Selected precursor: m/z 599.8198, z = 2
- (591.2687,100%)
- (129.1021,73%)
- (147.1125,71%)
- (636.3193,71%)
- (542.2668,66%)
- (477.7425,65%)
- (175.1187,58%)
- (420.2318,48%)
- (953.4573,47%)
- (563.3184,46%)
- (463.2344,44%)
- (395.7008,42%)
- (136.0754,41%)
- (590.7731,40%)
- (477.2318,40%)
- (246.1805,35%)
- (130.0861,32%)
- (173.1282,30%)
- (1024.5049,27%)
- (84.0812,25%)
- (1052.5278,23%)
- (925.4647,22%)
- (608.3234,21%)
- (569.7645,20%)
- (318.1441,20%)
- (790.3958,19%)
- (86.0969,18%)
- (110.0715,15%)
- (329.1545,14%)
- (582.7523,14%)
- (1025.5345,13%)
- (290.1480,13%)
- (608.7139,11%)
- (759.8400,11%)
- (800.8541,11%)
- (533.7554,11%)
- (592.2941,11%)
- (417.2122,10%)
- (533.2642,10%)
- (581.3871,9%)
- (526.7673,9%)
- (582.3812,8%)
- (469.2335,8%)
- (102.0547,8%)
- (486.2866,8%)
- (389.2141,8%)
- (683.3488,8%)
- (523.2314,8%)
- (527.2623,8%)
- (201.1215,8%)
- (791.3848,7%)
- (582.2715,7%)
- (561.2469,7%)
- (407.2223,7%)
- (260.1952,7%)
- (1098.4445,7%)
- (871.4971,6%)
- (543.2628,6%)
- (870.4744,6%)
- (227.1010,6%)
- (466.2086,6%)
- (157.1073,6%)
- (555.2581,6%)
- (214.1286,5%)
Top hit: GRDHGLPGYVK
Conf.: 99%
PTMs: none
Intensity explained: 49%
Bond coverage: 8 of 10
Fragment ions:
- (591.2687,100%) [n/a]
- (129.1021,73%) [y(1)-H2O]
- (147.1125,71%) [y(1)]
- (636.3193,71%) [b(6)]
- (542.2668,66%) [n/a]
- (477.7425,65%) [n/a]
- (175.1187,58%) [n/a]
- (420.2318,48%) [n/a]
- (953.4573,47%) [b(9)]
- (563.3184,46%) [y(5)]
- (463.2344,44%) [n/a]
- (395.7008,42%) [b(8)++]
- (136.0754,41%) [imm(Y)]
- (590.7731,40%) [n/a]
- (477.2318,40%) [b(9)++]
- (246.1805,35%) [y(2)]
- (130.0861,32%) [y(1)-NH3]
- (173.1282,30%) [n/a]
- (1024.5049,27%) [n/a]
- (84.0812,25%) [imm(K-NH3)]
- (1052.5278,23%) [b(10)]
- (925.4647,22%) [a(9)]
- (608.3234,21%) [a(6)]
- (569.7645,20%) [n/a]
- (318.1441,20%) [int(PGY)]
- (790.3958,19%) [b(8)]
- (86.0969,18%) [imm(L/I)]
- (110.0715,15%) [imm(H)]
- (329.1545,14%) [b(3)]
- (582.7523,14%) [n/a]
- (1025.5345,13%) [n/a]
- (290.1480,13%) [n/a]
- (608.7139,11%) [n/a]
- (759.8400,11%) [n/a]
- (800.8541,11%) [n/a]
- (533.7554,11%) [n/a]
- (592.2941,11%) [n/a]
- (417.2122,10%) [int(PGYV)]
- (533.2642,10%) [n/a]
- (581.3871,9%) [n/a]
- (526.7673,9%) [b(10)++]
- (582.3812,8%) [n/a]
- (469.2335,8%) [n/a]
- (102.0547,8%) [n/a]
- (486.2866,8%) [n/a]
- (389.2141,8%) [n/a]
- (683.3488,8%) [n/a]
- (523.2314,8%) [b(5)]
- (527.2623,8%) [n/a]
- (201.1215,8%) [n/a]
- (791.3848,7%) [n/a]
- (582.2715,7%) [n/a]
- (561.2469,7%) [n/a]
- (407.2223,7%) [n/a]
- (260.1952,7%) [n/a]
- (1098.4445,7%) [n/a]
- (871.4971,6%) [n/a]
- (543.2628,6%) [n/a]
- (870.4744,6%) [y(8)]
- (227.1010,6%) [n/a]
- (466.2086,6%) [b(4)]
- (157.1073,6%) [n/a]
- (555.2581,6%) [n/a]
- (214.1286,5%) [b(2)]

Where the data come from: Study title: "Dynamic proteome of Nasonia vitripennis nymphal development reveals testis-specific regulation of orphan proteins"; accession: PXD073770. organism=Nasonia vitripennis. The digesting enzyme was trypsin. For these measurements the instrument was Q Exactive HF.